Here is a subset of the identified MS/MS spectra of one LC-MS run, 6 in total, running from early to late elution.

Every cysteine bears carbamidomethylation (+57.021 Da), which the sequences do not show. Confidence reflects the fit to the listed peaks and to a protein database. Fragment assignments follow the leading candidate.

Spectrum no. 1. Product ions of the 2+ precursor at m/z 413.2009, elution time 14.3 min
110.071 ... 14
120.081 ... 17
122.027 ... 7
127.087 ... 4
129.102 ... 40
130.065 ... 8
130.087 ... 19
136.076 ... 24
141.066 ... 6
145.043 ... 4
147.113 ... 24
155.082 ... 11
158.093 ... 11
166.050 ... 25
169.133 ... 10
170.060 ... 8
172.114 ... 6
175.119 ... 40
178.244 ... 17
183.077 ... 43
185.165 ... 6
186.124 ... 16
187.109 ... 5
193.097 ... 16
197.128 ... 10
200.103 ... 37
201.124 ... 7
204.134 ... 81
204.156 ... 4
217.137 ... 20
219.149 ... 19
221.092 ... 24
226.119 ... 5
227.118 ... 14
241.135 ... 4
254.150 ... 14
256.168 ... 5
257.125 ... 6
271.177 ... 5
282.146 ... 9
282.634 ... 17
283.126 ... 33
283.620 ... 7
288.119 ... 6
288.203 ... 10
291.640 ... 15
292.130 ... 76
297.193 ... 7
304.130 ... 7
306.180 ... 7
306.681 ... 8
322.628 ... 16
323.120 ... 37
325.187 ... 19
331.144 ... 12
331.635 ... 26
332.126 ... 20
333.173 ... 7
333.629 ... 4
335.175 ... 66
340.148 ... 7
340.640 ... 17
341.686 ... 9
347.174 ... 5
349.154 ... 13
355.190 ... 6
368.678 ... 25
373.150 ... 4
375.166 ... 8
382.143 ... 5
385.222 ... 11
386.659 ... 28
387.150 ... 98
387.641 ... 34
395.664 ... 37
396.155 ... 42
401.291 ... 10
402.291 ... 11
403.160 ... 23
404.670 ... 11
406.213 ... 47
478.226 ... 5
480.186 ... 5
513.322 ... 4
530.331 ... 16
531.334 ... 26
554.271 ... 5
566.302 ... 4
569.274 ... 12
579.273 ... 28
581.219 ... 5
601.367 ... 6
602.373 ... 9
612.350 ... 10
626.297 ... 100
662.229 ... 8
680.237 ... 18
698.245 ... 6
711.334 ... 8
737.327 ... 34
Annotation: y1 = 147.113, y2 = 204.134, y3 = 335.175, y4 = 406.213, y5 = 569.274, y6 = 626.297, b2 = 200.103, b3 = 257.125, y1-18 = 129.102, y1-17 = 130.087, y2-18 = 186.124, y2-17 = 187.109, y7-17 = 737.327, b2-17 = 183.077, b4-17 = 403.160, GYA internal = 292.130, immonium Y = 136.076
Assignment: AQGYAMGK, 99%
Explained intensity: 36%; Bonds covered: 6 of 7

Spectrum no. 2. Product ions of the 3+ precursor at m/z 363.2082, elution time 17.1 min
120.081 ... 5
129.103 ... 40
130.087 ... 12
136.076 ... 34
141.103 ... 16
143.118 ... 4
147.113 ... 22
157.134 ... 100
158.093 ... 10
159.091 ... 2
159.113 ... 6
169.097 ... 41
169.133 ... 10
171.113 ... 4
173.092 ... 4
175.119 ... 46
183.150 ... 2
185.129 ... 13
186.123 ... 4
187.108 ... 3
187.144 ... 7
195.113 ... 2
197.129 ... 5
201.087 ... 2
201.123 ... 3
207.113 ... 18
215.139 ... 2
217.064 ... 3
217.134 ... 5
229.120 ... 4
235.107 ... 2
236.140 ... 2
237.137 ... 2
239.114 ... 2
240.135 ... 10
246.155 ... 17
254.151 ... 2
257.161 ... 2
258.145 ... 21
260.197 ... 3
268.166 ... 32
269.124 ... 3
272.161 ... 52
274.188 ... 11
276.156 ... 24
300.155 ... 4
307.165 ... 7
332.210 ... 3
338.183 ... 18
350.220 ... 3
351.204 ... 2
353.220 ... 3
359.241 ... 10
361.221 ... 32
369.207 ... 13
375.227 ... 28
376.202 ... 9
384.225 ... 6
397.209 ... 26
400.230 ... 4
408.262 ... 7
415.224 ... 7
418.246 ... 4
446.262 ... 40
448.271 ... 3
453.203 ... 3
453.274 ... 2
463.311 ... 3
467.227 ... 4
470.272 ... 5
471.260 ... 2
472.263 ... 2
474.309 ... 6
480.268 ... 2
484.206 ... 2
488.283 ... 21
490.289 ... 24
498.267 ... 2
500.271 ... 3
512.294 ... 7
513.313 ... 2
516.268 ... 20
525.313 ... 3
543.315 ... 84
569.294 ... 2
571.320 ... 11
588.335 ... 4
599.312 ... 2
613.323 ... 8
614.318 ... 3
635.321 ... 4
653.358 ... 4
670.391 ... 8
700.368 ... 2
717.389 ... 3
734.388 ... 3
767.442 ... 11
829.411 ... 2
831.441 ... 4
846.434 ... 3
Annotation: y1 = 175.119, y2 = 274.188, y3 = 361.221, y4 = 474.309, y6 = 717.389, y7 = 846.434, b4 = 500.271, b5 = 614.318, y1-17 = 158.093, y2-17 = 257.161, y5-17 = 571.320, y6-17 = 700.368, y7-17 = 829.411, b3-18 = 353.220
Assignment: IKEENLSVR, 90%
Explained intensity: 12%; Bonds covered: 7 of 8; From protein: Chromosome segregation DNA-binding protein (Moth_2515, Q2RFJ2)
Apparently also in the isolation window: MKPVM[+15.9949]ELAR (3+), giving y2 = 246.155, y3 = 359.241, y4 = 488.283, y5 = 635.321, y6 = 734.388, y7 = 831.441

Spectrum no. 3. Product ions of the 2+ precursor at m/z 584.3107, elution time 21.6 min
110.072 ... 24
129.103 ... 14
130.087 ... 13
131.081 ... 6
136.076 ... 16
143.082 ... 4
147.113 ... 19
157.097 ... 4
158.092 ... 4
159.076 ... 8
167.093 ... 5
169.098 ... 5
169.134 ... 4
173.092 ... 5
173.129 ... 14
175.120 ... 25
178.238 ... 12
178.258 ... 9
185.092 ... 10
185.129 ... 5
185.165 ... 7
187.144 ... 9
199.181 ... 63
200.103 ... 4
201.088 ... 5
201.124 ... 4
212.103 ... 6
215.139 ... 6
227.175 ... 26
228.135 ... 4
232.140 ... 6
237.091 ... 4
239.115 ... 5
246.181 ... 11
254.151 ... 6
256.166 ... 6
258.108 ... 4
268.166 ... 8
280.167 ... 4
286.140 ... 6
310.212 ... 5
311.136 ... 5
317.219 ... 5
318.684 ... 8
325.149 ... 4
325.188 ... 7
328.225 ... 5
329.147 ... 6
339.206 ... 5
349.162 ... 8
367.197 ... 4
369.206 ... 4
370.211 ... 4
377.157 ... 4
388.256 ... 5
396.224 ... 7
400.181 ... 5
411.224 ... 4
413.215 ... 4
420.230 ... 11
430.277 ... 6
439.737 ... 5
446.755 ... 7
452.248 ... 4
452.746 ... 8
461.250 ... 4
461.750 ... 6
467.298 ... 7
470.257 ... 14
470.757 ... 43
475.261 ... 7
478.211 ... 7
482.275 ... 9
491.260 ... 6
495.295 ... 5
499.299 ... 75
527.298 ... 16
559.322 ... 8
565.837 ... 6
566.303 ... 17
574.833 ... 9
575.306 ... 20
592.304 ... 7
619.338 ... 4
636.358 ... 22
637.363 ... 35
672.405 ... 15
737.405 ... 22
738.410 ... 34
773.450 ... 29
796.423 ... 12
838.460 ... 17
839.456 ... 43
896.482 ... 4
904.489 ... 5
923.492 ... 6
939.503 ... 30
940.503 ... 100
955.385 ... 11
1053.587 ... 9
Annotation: y1 = 175.120, y2 = 232.140, y4 = 430.277, y5 = 559.322, y5^2 = 280.167, y6 = 672.405, y7 = 773.450, b2 = 201.088, b3 = 258.108, y1-17 = 158.092, y8-18^2 = 446.755, y9-18^2 = 475.261, b4-18 = 377.157, b5-18 = 478.211, a2 = 173.092, prec-18^2 = 575.306, immonium H = 110.072
Assignment: EAGHTLEVVGR, 90%
Explained intensity: 15%; Bonds covered: 8 of 10

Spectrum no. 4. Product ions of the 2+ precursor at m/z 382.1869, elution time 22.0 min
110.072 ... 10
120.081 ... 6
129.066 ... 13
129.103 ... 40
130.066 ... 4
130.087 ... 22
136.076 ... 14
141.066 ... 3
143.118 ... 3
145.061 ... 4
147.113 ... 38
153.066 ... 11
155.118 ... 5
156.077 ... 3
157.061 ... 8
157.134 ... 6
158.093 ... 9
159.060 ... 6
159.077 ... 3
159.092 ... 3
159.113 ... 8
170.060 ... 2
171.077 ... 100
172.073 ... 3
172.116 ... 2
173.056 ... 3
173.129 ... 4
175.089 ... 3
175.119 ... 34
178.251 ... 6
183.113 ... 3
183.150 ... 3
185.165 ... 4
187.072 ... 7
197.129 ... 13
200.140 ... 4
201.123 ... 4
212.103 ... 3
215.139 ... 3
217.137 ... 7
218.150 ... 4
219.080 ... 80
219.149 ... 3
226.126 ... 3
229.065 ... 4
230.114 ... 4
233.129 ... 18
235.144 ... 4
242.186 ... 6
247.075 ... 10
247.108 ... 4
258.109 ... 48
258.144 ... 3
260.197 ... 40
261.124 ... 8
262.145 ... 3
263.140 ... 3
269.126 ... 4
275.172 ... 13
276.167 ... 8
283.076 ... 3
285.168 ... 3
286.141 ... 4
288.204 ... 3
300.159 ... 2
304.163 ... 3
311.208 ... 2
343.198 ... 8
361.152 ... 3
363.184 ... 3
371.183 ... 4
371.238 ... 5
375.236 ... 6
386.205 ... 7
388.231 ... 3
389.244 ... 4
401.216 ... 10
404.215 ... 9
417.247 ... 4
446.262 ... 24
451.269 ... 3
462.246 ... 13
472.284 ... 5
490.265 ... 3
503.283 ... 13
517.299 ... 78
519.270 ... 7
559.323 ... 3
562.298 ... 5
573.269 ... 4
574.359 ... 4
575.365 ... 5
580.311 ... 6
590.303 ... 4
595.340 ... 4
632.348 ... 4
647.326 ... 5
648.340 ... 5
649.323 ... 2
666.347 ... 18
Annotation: y1 = 147.113, y2 = 260.197, y3 = 389.244, y4 = 446.262, y5 = 517.299, y6 = 648.340, b2 = 247.075, y1-18 = 129.103, y1-17 = 130.087, y2-18 = 242.186, b2-18 = 229.065, a2 = 219.080, AGE internal = 258.109, GEI internal = 300.159
Assignment: DMAGEIK, 99%
Explained intensity: 40%; Bonds covered: 6 of 6

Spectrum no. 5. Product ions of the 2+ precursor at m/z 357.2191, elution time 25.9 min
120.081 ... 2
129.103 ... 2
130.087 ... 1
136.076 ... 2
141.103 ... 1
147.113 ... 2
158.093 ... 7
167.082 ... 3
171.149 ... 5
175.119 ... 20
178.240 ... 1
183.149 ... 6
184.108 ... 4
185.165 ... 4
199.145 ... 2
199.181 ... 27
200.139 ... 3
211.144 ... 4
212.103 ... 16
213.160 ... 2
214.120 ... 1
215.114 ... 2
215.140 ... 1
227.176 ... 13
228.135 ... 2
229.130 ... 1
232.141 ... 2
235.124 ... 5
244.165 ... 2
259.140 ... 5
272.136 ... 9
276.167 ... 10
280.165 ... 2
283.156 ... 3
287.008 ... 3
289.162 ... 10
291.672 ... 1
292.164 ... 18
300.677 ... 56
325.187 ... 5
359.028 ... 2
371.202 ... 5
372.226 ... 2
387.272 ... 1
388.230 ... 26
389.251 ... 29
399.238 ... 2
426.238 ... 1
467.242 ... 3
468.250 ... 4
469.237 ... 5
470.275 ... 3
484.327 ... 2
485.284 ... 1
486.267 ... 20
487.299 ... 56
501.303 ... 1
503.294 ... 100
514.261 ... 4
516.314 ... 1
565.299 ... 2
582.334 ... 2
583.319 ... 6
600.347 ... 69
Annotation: y1 = 175.119, y3 = 389.251, y5 = 503.294, y6 = 600.347, y6^2 = 300.677, b2 = 211.144, b4 = 325.187, b5 = 426.238, y1-17 = 158.093, y3-17 = 372.226, y5-18 = 485.284, y5-17 = 486.267, y6-18 = 582.334, y6-17 = 583.319, y6-18^2 = 291.672, y6-17^2 = 292.164, a2 = 183.149, PGG internal = 212.103, TI internal = 215.140
Assignment: LPGGTIR, 98%
Explained intensity: 59%; Bonds covered: 5 of 6

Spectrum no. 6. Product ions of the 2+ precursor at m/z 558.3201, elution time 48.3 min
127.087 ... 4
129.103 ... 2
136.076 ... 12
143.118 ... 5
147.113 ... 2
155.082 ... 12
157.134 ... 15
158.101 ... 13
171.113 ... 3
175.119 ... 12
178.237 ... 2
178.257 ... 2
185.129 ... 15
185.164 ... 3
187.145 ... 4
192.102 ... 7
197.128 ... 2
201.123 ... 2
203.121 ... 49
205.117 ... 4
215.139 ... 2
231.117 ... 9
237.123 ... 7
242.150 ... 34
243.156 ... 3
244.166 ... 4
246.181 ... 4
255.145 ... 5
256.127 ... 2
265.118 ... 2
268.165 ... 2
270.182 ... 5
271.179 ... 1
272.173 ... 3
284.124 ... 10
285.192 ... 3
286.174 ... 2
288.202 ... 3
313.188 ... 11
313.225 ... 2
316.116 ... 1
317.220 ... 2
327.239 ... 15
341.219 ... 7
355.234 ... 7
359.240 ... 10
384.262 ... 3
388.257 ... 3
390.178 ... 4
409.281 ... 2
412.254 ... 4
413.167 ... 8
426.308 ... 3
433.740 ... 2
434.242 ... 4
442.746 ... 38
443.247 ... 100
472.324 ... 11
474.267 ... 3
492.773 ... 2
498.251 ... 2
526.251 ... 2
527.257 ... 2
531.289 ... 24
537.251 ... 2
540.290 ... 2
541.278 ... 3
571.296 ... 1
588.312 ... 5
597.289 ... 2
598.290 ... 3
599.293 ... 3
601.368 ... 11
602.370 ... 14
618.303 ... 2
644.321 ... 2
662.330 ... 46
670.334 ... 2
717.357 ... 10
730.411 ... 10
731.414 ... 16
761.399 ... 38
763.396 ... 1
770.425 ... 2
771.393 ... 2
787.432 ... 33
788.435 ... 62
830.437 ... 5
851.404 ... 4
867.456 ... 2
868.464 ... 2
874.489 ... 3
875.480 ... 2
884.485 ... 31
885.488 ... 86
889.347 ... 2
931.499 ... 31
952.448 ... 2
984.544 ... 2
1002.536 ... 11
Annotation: y1 = 175.119, y2 = 272.173, y4 = 474.267, y5 = 531.289, y6 = 662.330, y7 = 761.399, y8 = 874.489, y9 = 931.499, y10 = 1002.536, b2 = 185.129, b3 = 242.150, b4 = 355.234, y2-17 = 255.145, y6-18 = 644.321, y10-18^2 = 492.773, a2 = 157.134, a4 = 327.239, GLV internal = 270.182, AGLV internal = 341.219
Assignment: LAGLVMGTTPR, 90%
Explained intensity: 28%; Bonds covered: 9 of 10
Apparently also in the isolation window: MVPGEEIAIR (2+), giving b2 = 231.117, y2 = 288.202, y3 = 359.240, y4 = 472.324, y5 = 601.368, y6 = 730.411, y7 = 787.432, y8 = 884.485

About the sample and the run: Sample origin: Moorella thermoacetica ATCC 39073. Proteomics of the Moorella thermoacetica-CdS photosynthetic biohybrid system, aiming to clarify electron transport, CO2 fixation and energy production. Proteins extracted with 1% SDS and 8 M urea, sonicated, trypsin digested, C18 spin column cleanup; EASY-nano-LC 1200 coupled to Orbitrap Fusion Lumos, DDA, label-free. Conditions of this sample: strain: ATCC 39073. The enzyme used for digestion was trypsin. How were the spectra acquired? On Orbitrap Fusion Lumos, using HCD.